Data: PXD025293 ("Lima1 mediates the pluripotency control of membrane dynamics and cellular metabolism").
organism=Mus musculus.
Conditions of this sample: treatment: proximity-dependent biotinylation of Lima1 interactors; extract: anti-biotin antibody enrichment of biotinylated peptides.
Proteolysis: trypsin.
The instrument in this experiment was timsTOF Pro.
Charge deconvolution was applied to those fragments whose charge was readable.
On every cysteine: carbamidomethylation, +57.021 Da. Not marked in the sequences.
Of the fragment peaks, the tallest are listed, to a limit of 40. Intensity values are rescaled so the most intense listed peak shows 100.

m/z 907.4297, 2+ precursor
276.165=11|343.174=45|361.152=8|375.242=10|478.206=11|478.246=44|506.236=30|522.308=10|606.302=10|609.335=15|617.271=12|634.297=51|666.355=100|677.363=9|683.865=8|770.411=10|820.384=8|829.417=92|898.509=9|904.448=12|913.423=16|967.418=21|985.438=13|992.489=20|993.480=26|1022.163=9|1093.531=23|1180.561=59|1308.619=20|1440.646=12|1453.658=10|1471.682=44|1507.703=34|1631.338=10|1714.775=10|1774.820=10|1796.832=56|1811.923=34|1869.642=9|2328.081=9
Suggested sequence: VGWYQSTYYGSFVTR, high
Formula: C86H116N20O24
Intensity explained: 69%
Cleavages seen: 11 of 14
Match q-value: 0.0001
Observed mass: 1812.845 Da
Peptide ends: one end was not made by the enzyme
Residues whose order the peaks leave open: G2-W3, F12-V13, T14-R15
Explained peaks:
y2 276.165
b3 343.174
int WYQ 478.206
a4 478.246
b4 506.236
y4 522.308
a5 606.302
y5 609.335
b5-NH3 617.271
b5 634.297
y6 666.355
y13-H2O++ 820.384
y7 829.417
b8-H2O 967.418
b8 985.438
y8 992.489
y9 1093.531
y10 1180.561
y11 1308.619
y12-H2O 1453.658
y12 1471.682
y14 1714.775